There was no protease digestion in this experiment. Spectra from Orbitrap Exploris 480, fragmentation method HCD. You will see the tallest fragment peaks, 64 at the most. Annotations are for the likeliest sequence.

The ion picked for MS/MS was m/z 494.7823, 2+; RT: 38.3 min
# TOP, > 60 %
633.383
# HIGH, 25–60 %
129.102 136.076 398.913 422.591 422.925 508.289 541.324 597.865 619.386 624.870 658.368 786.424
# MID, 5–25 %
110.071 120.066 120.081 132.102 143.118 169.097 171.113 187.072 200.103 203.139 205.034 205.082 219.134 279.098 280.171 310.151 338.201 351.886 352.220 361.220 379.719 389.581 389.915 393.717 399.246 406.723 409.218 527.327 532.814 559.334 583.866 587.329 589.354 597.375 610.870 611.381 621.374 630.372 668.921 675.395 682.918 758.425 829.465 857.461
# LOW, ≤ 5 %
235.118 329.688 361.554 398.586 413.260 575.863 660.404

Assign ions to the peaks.
132.102: y1 +L, 203.139: y2 +A, 587.329: b5, 658.368: b6 +A, 329.688: b6++, 786.424: b7 +Q, 393.717: b7++, 857.461: b8 +A, 559.334: a5, 630.372: a6, 829.465: a8, 136.076: immonium Y

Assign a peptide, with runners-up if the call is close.
PYRAVAQAL [95%]

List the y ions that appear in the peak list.
y1 and y2.

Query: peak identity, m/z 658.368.
m/z 658.368 is labelled b6, which refers to the first 6 residues (PYRAVA), charge 1+.